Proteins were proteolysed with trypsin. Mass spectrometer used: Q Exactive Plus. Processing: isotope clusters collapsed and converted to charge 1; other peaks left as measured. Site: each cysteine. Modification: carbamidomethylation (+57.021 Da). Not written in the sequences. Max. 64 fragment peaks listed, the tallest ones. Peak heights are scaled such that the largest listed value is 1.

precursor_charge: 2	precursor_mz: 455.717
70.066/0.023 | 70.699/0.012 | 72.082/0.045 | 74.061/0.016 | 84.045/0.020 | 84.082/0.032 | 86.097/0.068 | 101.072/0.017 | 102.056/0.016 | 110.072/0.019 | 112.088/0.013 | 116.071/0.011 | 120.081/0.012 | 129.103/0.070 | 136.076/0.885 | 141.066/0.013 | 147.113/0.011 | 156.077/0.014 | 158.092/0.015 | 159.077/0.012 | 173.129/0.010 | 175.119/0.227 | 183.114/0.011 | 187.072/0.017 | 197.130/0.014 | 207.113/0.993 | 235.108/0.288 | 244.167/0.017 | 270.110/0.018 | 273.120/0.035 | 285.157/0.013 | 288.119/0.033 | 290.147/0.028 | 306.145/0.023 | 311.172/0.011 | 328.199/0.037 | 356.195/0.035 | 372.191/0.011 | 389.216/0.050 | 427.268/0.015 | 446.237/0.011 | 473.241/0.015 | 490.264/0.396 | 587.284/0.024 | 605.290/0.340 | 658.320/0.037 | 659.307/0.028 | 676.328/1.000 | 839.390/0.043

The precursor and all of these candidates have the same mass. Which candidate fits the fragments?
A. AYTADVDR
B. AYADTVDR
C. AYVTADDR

Choice B (AYADTVDR). Compare the matched b and y ions: 6 for A, 9 for B and 5 for C.

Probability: 0.99
Peak identities: 175.12 = y1 | 290.15 = y2 | 389.22 = y3 | 490.26 = y4 | 605.29 = y5 | 676.33 = y6 | 839.39 = y7 | 235.11 = b2 | 306.15 = b3 | 158.09 = y1-NH3 | 273.12 = y2-NH3 | 372.19 = y3-NH3 | 473.24 = y4-NH3 | 587.28 = y5-H2O | 658.32 = y6-H2O | 659.31 = y6-NH3 | 207.11 = a2 | 159.08 = internal AD-CO | 187.07 = internal AD | 270.11 = internal ADT-H2O | 288.12 = internal ADT | 72.08 = imm. V | 74.06 = imm. T | 112.09 = imm. R-NH3 | 136.08 = imm. Y